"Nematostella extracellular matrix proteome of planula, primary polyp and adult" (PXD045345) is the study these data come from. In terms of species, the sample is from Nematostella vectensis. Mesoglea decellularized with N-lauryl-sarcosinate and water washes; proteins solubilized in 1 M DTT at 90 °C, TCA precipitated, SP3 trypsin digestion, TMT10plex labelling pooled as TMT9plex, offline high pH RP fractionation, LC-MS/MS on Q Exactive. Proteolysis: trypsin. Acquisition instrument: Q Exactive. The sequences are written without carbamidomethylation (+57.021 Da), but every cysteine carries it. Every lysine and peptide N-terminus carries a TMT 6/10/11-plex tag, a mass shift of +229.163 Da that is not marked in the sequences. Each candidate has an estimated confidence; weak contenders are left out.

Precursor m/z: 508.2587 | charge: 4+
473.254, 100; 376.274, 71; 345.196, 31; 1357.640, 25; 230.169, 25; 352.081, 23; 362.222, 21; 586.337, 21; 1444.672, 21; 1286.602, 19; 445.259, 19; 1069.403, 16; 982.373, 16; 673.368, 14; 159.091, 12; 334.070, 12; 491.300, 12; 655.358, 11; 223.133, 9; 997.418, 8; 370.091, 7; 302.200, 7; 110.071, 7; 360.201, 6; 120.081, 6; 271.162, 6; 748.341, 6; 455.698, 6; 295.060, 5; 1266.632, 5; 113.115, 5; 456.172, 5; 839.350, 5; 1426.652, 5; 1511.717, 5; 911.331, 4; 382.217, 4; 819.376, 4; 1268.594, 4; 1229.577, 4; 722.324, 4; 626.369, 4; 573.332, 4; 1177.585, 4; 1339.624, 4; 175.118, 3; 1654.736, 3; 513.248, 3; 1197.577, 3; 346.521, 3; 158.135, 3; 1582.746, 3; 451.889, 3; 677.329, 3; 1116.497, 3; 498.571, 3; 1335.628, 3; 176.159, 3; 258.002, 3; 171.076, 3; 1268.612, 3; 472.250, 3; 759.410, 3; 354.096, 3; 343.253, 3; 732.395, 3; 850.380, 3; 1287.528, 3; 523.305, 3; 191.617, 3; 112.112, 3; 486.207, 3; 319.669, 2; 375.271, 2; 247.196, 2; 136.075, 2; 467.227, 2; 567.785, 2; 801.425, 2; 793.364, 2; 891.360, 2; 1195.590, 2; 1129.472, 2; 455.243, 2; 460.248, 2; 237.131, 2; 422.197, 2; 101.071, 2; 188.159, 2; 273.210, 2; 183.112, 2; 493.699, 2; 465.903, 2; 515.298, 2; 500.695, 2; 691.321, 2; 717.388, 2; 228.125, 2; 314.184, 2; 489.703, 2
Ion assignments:
  376.27 y1+
  422.20 y5++
  1116.50 y7+
  1229.58 y8+
  1286.60 y9+
  1357.64 y10+
  1444.67 y11+
  345.20 b1+
  473.25 b2+
  586.34 b3+
  673.37 b4+
  801.43 b6+
  1654.74 b13+
  493.70 y6-NH3++
  1268.59 y9-H2O+
  1339.62 y10-H2O+
  1426.65 y11-H2O+
  455.24 b2-H2O+
  655.36 b4-H2O+
  445.26 a2+
  101.07 imm(Q)
  159.09 imm(W)
  230.17 intact tag
Match: DQLSAGIICAGWDK and a calcium ion in place of two protons (+37.947 Da), position not fixed by the fragments
Conf.: very likely
Protein's organism: Nematostella vectensis
Measured neutral mass: 2029.006 Da